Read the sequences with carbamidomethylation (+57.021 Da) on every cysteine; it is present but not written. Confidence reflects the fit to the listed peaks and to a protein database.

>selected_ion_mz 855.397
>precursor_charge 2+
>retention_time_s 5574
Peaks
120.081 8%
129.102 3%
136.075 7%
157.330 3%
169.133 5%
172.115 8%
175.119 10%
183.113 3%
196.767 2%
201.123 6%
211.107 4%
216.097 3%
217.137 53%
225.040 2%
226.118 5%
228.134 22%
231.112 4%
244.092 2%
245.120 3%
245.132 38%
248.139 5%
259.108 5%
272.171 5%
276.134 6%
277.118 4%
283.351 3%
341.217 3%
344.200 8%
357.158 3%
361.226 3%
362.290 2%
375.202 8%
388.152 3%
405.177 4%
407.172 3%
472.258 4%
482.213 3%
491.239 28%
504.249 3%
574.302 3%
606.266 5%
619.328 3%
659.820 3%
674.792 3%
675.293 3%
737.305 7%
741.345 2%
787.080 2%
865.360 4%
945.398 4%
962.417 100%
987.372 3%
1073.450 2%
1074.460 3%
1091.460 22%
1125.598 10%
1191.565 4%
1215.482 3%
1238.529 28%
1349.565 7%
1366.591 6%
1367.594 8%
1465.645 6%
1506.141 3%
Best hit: MIVQFEPQMDGCVR
Posterior probability: 99%
Modifications: only the fixed ones
Chemical formula: C72H116N20O22S3
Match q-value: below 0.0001
Organism: Dicentrarchus labrax
Measured neutral mass: 1708.779 Da
What each peak is:
mz,ion
962.417,y8
217.137,a2
245.132,b2
1238.529,y10
491.239,y4
1091.460,y9
228.134,internal-VQ
175.119,y1
375.202,internal-VQF
344.200,b3
1367.594,y11 isotope
120.081,imm F
737.305,y6
1349.565,y11-NH3
1366.591,y11
1465.645,y12
276.134,internal-QF
606.266,y5
259.108,internal-FE-H2O
226.118,internal-PQ
248.139,internal-QF-CO
405.177,internal-QFE
945.398,y8-NH3
472.258,b4
865.360,y7
277.118,internal-FE
675.293,y11-H2O^2 isotope
341.217,internal-IVQ
619.328,b5
357.158,internal-PQM
674.792,y11-H2O^2
1074.460,y9-H2O isotope
504.249,internal-VQFE
1073.450,y9-H2O

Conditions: Species sampled: Dicentrarchus labrax. Sample details: material: liver; time: 85 days of feeding. Proteins were digested with trypsin. Recorded on Q Exactive.